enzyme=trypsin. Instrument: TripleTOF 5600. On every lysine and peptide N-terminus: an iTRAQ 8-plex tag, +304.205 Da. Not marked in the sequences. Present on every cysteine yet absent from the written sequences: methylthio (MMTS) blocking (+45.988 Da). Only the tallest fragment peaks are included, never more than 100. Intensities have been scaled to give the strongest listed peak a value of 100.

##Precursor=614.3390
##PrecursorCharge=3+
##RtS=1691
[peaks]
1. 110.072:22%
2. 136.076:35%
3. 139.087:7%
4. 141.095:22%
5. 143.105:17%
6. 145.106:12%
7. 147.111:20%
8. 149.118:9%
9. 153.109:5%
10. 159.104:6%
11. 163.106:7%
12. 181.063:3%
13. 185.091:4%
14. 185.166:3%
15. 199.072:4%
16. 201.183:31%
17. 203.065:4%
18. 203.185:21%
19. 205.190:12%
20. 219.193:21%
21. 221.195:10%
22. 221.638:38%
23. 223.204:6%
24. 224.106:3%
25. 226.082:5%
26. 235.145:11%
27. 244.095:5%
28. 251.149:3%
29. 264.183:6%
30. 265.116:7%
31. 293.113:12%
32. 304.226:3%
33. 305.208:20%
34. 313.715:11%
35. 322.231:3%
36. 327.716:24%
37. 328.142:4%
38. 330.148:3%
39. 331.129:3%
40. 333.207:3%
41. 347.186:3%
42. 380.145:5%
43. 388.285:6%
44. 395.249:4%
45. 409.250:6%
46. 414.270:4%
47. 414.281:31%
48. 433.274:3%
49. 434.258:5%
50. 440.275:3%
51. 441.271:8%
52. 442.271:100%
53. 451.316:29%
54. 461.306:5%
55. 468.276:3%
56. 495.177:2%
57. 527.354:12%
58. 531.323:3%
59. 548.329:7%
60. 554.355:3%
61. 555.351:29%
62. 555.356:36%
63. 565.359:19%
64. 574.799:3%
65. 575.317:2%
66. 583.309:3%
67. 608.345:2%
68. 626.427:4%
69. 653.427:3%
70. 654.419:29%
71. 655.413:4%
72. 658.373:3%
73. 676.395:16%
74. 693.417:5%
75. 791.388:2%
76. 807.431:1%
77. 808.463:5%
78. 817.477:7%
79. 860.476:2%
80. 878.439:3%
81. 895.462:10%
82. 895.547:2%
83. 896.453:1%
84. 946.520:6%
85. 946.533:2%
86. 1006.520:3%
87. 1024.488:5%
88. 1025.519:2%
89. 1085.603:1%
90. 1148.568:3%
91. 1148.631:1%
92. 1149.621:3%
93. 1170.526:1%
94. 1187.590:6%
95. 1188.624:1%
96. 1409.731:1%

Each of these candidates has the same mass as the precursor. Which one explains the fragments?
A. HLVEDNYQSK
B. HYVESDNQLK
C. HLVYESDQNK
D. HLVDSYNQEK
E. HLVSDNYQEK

Final answer: C, HLVYESDQNK. How many b and y ions does each candidate match? 7 for A, 3 for B, 15 for C, 7 for D and 7 for E.

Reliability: 0.99
Ion assignments:
- y1+, 451.316
- y2+, 565.359
- y3+, 693.417
- y5+, 895.462
- y7+, 1187.590
- b1+, 442.271
- b1++, 221.638
- b2+, 555.356
- b3+, 654.419
- b3++, 327.716
- b4+, 817.477
- b4++, 409.250
- b5+, 946.533
- b7+, 1148.568
- b7++, 574.799
- y2-NH3+, 548.329
- y3-NH3+, 676.395
- y5-NH3+, 878.439
- y6-H2O+, 1006.520
- a1+, 414.281
- a2+, 527.354
- a3+, 626.427
- parent-H2O+++, 608.345
- internal SD, 203.065
- internal YE-CO, 265.116
- internal YE, 293.113
- internal YES, 380.145
- H immonium, 110.072
- Y immonium, 136.076